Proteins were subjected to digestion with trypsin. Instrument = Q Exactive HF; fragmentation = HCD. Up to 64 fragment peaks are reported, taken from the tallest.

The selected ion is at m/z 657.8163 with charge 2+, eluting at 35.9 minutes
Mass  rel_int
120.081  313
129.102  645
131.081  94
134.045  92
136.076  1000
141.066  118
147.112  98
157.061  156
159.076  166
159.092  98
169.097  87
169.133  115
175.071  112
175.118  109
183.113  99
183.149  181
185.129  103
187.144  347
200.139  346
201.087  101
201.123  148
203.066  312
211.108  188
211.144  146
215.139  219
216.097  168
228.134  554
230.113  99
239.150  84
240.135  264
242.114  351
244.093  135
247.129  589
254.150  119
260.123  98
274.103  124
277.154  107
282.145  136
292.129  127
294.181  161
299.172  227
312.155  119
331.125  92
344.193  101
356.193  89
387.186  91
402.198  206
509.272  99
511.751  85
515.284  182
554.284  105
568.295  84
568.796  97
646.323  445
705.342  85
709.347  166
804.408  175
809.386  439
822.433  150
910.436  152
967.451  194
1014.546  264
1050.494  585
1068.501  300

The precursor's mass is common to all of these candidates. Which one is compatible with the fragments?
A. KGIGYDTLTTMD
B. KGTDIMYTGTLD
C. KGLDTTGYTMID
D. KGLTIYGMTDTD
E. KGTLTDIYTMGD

Candidate B, KGTDIMYTGTLD. Matching b and y ions: 1 for A, 9 for B, 4 for C, 1 for D and 1 for E.

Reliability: very high
Assignments: 134.045 [y1]; 247.129 [y2]; 402.198 [b4]; 515.284 [b5]; 646.323 [b6]; 809.386 [b7]; 910.436 [b8]; 967.451 [b9]; 1068.501 [b10]; 387.186 [y4-H2O]; 169.097 [b2-NH3]; 1050.494 [b10-H2O]; 242.114 [internal TGT-H2O]; 260.123 [internal TGT]; 274.103 [internal GTD]; 136.076 [immonium Y]